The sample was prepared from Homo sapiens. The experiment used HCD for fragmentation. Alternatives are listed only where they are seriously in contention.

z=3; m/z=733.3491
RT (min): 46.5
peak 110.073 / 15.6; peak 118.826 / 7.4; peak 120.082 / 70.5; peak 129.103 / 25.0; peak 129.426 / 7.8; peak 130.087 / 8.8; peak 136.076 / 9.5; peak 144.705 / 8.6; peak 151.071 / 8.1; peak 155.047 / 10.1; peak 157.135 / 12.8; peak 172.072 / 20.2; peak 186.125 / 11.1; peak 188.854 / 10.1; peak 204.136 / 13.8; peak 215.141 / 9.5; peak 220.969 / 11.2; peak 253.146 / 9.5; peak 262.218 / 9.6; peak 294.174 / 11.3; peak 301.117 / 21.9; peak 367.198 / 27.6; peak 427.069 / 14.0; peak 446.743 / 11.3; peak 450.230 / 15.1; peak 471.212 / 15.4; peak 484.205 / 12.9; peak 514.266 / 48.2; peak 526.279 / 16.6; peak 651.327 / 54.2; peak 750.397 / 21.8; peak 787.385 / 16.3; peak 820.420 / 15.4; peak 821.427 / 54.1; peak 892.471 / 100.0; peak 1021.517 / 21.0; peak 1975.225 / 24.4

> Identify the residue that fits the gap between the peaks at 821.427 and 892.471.
They sit 71.044 apart, and that matches alanine (A) (residue mass 71.037).

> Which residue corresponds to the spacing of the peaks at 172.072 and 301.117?
Peak-to-peak difference 129.045; matches glutamate (E), residue mass 129.043.

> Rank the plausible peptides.
GNEQMKVENFEAAVHFYGK, probability 99%

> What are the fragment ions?
110.073 → imm(H)
120.082 → imm(F)
129.103 → y1-H2O
130.087 → y1-NH3
136.076 → imm(Y)
155.047 → b2-NH3
172.072 → b2
186.125 → y2-H2O
204.136 → y2
301.117 → b3
367.198 → y3
446.743 → y8 2+
514.266 → y4
651.327 → y5
750.397 → y6
787.385 → b7
821.427 → y7
892.471 → y8
1021.517 → y9

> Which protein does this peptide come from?
Small glutamine-rich tetratricopeptide repeat-containing protein alpha (SGTA, O43765), residues 98 to 116.